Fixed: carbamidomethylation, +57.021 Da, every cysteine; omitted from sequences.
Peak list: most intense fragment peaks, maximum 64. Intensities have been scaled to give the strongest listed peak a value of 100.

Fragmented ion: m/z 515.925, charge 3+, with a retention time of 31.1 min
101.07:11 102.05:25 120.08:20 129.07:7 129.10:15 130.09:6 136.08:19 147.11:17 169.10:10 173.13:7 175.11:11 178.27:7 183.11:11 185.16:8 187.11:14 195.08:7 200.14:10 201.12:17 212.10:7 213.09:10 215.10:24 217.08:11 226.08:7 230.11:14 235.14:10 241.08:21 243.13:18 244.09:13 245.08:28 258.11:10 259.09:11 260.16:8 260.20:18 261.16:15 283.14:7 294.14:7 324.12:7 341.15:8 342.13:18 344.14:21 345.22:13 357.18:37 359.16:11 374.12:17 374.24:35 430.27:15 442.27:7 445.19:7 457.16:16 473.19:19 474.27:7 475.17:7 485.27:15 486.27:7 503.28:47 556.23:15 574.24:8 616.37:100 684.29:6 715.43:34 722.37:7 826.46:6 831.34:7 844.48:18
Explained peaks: 147.11 [y1 +K], 260.20 [y2 +L], 374.24 [y3 +N], 503.28 [y4 +E], 616.37 [y5 +L], 715.43 [y6 +V], 844.48 [y7 +E], 215.10 [b2 +VD], 344.14 [b3 +E], 473.19 [b4 +E], 574.24 [b5 +T], 831.34 [b7 +QE], 129.10 [y1-18], 130.09 [y1-17], 485.27 [y4-18], 826.46 [y7-18], 556.23 [b5-18], 684.29 [b6-18], 187.11 [a2], 445.19 [a4], 212.10 [internal TQ-18], 217.08 [internal DE-28], 226.08 [internal EN-18], 230.11 [internal TQ], 241.08 [internal EE-18], 243.13 [internal LE], 244.09 [internal EN], 245.08 [internal DE], 258.11 [internal QE], 259.09 [internal EE], 341.15 [internal ETQ-18], 357.18 [internal QEV], 359.16 [internal ETQ], 374.12 [internal DEE], 475.17 [internal DEET], 101.07 [immonium Q], 102.05 [immonium E]
Peptide matches: {"VDEETQEVLENLK": 0.99}
Mods: none
Formula: C65H108N16O27
Monoisotopic mass: 1544.7570 Da
Matched intensity: 71%
Backbone bonds with an ion: 11 of 12
Taxon: Homo sapiens
Precursor neutral mass: 1544.753 Da

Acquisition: Organism of origin: Homo sapiens. The study asks how leader and follower cell subpopulations, isolated from a collectively invading cancer cell population by image-guided selection (SaGA), communicate during cooperative invasion. Conditioned media from the two subpopulations were compared by label-free proteomics to define differences in their secreted proteins. The sample: material: conditioned medium; strain: follower subpopulation. Enzyme used for proteolysis: trypsin. Instrument used: Thermo Orbitrap Fusion Lumos Tribrid. Fragmentation used: HCD.